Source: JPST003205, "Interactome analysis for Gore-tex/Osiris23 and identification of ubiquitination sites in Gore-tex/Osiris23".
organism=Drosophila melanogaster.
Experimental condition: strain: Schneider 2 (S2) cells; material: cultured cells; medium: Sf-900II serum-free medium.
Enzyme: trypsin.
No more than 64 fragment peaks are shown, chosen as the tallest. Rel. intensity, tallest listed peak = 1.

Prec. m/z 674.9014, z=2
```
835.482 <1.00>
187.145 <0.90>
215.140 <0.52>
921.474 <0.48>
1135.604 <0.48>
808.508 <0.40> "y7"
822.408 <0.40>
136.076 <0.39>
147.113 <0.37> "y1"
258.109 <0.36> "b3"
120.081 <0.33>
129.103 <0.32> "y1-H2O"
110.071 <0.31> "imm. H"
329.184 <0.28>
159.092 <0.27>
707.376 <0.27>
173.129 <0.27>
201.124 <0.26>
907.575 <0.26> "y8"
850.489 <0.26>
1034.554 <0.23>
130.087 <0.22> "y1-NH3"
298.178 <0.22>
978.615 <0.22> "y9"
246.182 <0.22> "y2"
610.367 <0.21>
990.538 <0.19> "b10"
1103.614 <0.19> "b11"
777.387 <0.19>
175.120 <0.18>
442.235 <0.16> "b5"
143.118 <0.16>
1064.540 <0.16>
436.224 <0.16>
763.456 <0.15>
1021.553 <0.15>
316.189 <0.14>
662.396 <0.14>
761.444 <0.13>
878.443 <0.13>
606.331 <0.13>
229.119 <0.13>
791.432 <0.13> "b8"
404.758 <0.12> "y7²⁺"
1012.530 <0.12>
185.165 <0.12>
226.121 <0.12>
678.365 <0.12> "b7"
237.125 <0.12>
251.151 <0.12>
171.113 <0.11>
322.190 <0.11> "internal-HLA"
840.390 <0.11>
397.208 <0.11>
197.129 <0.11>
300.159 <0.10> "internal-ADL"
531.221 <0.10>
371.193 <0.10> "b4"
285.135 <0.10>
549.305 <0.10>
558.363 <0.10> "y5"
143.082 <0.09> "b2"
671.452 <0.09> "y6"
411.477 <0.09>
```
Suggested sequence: AADLAVHLAQIVK
Estimated probability: 99%
Could also be: none found
Modifications: none
Molecular formula: C61H105N17O17
Monoisotopic mass: 1347.7874 Da
Precursor mass error: +0.6 ppm
Intensity explained: 29%
Backbone bonds with an ion: 10 of 12
Observed mass: 1347.788 Da
Order taken from the database: A9-Q10